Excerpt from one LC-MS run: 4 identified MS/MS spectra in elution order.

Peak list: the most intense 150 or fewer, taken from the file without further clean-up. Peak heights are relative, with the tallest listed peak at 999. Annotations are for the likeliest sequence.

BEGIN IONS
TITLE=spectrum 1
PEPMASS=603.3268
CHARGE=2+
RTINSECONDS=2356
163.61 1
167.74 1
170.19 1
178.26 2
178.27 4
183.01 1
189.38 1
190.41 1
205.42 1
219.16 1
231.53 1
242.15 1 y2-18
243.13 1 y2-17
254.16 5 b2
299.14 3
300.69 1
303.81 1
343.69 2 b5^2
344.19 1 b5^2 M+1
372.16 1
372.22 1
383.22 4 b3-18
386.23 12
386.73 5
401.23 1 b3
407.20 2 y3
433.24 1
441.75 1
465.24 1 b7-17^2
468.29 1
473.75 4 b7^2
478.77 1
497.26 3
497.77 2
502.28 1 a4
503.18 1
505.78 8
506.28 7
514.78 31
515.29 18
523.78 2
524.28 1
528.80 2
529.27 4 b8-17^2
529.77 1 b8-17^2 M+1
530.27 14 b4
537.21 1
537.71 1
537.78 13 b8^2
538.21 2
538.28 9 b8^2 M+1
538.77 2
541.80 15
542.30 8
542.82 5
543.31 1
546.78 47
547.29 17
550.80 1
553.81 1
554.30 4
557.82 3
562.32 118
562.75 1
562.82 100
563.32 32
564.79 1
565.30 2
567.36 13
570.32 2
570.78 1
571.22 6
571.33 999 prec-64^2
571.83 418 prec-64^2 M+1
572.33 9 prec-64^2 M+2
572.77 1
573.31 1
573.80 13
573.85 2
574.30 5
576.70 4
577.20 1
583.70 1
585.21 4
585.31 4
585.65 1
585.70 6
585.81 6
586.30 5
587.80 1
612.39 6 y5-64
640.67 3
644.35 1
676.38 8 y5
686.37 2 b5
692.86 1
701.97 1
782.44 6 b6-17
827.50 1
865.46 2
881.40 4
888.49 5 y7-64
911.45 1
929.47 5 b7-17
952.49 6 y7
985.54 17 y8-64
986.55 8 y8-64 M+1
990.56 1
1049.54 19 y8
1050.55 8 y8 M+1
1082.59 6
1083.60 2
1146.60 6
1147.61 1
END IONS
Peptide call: RPFERIM(ox)QL
Assignment confidence: 90%
Mods: oxidation on M7
Chemical formula: C53H88N16O14S
Theoretical neutral mass: 1204.6387 Da
Bond coverage: 8 of 8

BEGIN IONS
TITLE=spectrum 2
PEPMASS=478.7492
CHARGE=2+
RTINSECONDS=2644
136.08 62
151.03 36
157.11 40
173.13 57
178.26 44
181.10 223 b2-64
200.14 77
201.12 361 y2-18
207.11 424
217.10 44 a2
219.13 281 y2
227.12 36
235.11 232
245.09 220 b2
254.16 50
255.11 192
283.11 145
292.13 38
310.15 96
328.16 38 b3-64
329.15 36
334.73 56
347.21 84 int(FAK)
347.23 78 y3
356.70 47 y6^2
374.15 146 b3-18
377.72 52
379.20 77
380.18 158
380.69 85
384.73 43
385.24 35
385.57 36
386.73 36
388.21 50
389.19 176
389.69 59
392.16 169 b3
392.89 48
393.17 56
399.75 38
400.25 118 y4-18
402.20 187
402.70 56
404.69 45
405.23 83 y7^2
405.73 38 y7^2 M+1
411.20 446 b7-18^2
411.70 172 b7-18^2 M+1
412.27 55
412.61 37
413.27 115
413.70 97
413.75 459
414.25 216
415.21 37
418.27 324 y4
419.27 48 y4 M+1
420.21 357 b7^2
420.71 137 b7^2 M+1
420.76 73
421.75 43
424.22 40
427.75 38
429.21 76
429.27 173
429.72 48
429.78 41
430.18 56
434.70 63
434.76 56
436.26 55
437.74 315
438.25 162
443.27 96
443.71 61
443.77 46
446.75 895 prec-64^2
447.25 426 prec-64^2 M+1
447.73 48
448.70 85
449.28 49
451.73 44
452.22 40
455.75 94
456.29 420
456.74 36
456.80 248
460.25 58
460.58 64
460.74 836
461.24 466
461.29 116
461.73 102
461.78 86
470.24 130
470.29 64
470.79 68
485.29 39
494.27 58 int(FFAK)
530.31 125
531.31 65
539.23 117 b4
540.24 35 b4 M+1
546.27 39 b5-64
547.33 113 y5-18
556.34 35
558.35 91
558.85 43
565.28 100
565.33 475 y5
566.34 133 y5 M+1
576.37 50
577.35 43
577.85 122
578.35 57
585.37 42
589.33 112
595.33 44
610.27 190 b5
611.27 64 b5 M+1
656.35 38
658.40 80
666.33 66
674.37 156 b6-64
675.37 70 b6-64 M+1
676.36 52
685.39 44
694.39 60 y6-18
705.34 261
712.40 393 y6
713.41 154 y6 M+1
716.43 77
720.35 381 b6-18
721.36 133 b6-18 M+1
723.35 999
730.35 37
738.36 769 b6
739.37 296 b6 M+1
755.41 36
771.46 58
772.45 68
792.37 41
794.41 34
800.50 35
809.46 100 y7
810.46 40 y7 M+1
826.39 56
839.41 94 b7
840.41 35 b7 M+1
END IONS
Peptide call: M(ox)PFFAKTV
Assignment confidence: 99%
Mods: oxidation on M1
Chemical formula: C46H69N9O11S
Theoretical neutral mass: 955.4837 Da
Bond coverage: 7 of 7

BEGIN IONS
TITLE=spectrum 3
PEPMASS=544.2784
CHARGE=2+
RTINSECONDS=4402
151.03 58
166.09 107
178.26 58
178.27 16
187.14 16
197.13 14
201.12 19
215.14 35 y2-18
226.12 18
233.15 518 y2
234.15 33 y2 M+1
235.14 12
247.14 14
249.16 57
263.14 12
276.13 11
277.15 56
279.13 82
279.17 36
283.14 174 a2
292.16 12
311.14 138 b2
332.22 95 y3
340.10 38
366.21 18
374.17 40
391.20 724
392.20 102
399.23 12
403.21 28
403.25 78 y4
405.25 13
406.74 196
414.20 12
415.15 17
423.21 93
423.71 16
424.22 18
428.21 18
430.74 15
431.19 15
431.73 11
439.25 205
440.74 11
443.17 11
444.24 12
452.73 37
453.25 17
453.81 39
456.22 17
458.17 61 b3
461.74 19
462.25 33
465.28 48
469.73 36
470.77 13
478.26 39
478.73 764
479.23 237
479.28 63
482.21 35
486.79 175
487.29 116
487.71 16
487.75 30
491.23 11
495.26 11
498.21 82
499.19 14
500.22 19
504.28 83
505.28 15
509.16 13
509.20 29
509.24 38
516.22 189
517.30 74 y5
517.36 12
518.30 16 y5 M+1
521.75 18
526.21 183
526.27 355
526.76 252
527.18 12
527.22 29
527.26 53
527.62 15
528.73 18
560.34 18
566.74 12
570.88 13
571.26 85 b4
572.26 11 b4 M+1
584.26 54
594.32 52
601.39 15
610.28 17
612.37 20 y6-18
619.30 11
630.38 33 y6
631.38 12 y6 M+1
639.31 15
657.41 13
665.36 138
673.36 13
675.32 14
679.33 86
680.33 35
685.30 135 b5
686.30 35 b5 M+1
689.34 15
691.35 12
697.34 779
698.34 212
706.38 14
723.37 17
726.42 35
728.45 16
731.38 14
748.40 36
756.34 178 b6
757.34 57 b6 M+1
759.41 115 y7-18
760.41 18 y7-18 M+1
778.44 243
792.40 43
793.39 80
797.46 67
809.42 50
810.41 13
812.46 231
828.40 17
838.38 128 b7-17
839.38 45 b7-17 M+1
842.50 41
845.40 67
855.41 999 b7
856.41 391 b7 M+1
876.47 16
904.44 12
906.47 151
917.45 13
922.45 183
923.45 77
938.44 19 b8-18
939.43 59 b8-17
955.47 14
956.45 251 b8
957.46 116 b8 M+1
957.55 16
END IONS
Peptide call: FYM(ox)INAVTL
Assignment confidence: 99%
Mods: oxidation on M3
Chemical formula: C51H78N10O14S
Theoretical neutral mass: 1086.5420 Da
Bond coverage: 7 of 8

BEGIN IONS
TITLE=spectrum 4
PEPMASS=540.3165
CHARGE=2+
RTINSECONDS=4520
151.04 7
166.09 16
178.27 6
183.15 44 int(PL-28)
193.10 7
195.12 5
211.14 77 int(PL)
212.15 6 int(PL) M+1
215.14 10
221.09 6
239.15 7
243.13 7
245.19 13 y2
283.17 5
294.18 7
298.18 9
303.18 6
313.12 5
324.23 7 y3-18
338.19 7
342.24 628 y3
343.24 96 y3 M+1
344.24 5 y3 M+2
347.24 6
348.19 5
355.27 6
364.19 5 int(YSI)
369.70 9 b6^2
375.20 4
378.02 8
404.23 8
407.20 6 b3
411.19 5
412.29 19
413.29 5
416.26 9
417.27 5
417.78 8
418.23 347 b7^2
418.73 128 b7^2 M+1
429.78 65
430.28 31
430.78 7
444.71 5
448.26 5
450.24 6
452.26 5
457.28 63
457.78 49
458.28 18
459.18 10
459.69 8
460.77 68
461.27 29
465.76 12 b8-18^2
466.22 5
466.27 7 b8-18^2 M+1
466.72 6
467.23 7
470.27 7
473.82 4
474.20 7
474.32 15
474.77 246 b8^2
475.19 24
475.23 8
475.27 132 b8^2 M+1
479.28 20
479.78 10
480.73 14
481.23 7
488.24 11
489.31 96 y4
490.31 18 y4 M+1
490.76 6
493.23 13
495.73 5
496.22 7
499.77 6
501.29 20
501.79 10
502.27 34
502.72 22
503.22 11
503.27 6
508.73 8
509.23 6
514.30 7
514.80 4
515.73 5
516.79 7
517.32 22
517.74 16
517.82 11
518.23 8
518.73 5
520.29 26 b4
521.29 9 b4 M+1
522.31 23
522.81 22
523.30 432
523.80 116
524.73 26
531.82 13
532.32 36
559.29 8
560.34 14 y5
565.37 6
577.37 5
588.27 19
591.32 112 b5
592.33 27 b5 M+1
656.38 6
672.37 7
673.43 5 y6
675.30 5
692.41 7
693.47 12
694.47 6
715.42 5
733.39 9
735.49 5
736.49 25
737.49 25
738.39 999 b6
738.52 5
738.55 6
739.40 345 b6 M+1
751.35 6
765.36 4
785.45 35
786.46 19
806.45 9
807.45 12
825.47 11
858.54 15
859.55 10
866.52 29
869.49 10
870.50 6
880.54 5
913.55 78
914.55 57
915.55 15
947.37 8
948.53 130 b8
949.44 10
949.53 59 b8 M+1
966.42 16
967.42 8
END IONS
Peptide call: RYSIAFPLL
Assignment confidence: 99%
Mods: none
Chemical formula: C53H82N12O12
Theoretical neutral mass: 1078.6175 Da
Bond coverage: 6 of 8
Probably co-isolated: GYPALGLLKF, 2+, precursor 539.82. Ions: y1 166.09, b2 221.09, y2 294.18, b5 502.27, b6 559.29, y5 577.37, b7 672.37, b8 785.45, y8 858.54, b9 913.55

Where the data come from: Species sampled: Homo sapiens. The study implements ion mobility timsTOF mass spectrometry for immunopeptidomics of HLA-presented peptides and compares it with orbitrap-based immunopeptidomics on benign and malignant primary samples of solid tissue and hematological origin. Benign tissue immunopeptidomes were used to build reference databases and to identify tumor antigens. Sample conditions: extract: HLA ligand immunoaffinity purification; method: Orbitrap Fusion Lumos DDA. Proteolytic digestion was not part of the sample preparation. The data were collected using CID fragmentation.